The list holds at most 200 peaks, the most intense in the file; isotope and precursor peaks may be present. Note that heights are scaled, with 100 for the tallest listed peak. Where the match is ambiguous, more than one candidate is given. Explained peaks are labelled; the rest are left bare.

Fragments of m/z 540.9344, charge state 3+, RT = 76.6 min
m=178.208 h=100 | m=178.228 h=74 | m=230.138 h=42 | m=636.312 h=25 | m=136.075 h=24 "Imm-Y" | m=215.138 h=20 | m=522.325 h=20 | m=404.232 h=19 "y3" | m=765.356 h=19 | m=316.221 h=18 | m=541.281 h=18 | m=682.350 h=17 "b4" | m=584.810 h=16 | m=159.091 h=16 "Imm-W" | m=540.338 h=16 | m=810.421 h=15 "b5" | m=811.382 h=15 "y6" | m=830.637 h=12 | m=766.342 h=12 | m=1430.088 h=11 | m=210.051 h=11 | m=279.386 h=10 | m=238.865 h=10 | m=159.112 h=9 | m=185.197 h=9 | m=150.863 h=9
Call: YK[GG]LYQEMFAWK [probable, 90%]
Modified residues: a diglycine remnant of ubiquitin on K2
Chemical formula: C78H109N17O19S
Mass error: +0.5 ppm
Intensity explained: 19%
Bonds covered: 3 of 10
Source protein: Cytoplasmic dynein 1 heavy chain 1 (DYNC1H1, Q14204)
Residues: 980-990
Neutral mass: 1619.781 Da
Stretches of unproven order: Y1-Y4, E6-F8, A9-K11

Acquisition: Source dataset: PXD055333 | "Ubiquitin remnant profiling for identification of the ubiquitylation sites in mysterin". Sample: Homo sapiens. Protease used: trypsin. Mass spectrometer: Orbitrap Fusion Lumos. Fragmentation method: HCD.